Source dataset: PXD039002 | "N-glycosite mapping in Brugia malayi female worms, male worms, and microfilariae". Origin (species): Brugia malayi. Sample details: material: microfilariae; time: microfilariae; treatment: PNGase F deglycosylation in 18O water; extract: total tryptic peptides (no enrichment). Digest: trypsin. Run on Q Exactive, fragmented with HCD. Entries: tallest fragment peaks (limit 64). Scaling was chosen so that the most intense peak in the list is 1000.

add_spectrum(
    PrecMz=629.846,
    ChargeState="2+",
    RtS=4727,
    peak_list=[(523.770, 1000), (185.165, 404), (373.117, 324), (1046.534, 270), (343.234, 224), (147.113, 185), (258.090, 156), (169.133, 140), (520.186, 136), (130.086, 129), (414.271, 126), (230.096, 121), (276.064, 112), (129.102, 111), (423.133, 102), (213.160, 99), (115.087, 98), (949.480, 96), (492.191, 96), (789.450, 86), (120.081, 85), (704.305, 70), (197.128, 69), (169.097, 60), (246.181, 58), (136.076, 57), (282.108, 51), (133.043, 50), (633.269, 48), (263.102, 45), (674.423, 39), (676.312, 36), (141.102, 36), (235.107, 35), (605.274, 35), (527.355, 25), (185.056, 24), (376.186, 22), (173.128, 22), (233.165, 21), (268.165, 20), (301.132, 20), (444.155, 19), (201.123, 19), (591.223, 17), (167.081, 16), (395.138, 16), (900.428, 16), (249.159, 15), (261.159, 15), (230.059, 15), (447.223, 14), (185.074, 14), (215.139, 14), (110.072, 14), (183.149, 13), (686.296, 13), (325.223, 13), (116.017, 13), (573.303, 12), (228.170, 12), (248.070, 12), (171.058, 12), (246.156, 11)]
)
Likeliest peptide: LVPC(cam)DFIAPVK (secure, 99%)
Chemical formula: C59H95N13O15S | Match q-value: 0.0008 | Observed mass: 1257.677 Da | Order not shown by the fragments: none
Assigned peaks: 120.081 imm(F), 129.102 y1-H2O, 130.086 y1-NH3, 133.043 imm(C(cam)), 141.102 internal AP-CO, 147.113 y1, 169.097 internal AP, 169.133 internal VP-CO, 185.165 a2, 197.128 internal VP, 213.160 b2, 228.170 y2-H2O, 230.096 internal PC(cam)-CO, 233.165 internal FI-CO, 235.107 internal DF-CO, 246.181 y2, 248.070 internal C(cam)D-CO, 258.090 internal PC(cam), 261.159 internal FI, 263.102 internal DF, 268.165 internal APV, 276.064 internal C(cam)D, 325.223 y3-H2O, 343.234 y3, 373.117 internal PC(cam)D, 376.186 internal DFI, 414.271 y4, 423.133 internal C(cam)DF, 447.223 internal DFIA, 520.186 internal PC(cam)DF, 523.770 y9^2+, 527.355 y5, 573.303 y10^2+, 633.269 internal PC(cam)DFI, 674.423 y6, 704.305 internal PC(cam)DFIA, 789.450 y7, 949.480 y8, 1046.534 y9